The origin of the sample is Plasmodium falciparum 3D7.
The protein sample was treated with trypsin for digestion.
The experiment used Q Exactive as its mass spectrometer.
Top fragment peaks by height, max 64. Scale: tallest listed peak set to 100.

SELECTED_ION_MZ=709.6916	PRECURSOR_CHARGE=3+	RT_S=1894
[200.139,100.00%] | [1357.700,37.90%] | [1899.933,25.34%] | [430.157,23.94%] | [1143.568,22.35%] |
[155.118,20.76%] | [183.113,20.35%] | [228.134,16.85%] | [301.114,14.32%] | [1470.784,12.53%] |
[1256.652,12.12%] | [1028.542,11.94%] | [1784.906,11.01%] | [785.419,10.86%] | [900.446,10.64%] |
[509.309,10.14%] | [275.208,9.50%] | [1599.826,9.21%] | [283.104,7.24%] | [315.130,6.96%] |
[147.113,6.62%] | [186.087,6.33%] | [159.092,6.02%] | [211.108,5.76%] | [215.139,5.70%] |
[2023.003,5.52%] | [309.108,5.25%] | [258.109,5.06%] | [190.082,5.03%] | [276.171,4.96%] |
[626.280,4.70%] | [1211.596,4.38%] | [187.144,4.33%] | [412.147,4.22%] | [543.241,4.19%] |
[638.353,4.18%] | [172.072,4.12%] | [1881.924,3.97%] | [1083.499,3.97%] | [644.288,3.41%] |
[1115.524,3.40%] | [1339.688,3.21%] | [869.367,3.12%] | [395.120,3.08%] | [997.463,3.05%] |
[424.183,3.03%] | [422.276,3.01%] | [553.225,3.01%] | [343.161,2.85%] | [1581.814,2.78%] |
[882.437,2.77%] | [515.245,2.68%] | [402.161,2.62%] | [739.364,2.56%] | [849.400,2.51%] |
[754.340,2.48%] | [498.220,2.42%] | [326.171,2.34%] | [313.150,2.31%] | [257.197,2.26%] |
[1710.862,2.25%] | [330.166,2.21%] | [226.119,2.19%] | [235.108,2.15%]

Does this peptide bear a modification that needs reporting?
No modification to report.

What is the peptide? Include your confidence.
1. NIDGQEITIDKDFESFKK (prob. 0.99)

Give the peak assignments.
147.113 = y1+, 275.208 = y2+, 422.276 = y3+, 509.309 = y4+, 638.353 = y5+, 785.419 = y6+, 900.446 = y7+, 1028.542 = y8+, 1143.568 = y9+, 1256.652 = y10+, 1357.700 = y11+, 1470.784 = y12+, 1599.826 = y13+, 1784.906 = y15+, 1899.933 = y16+, 228.134 = b2+, 343.161 = b3+, 257.197 = y2-H2O+, 882.437 = y7-H2O+, 1339.688 = y11-H2O+, 1581.814 = y13-H2O+, 1710.862 = y14-NH3+, 1881.924 = y16-H2O+, 211.108 = b2-NH3+, 200.139 = a2+, 186.087 = int GQ, 187.144 = int IT-CO, 215.139 = int IT, 235.108 = int SF, 258.109 = int QE, 276.171 = int FK, 301.114 = int DGQ, 315.130 = int GQE, 330.166 = int TID, 430.157 = int DGQE

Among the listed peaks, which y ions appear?
y1, y2, y3, y4, y5, y6, y7, y8, y9, y10, y11, y12, y13, y15 and y16.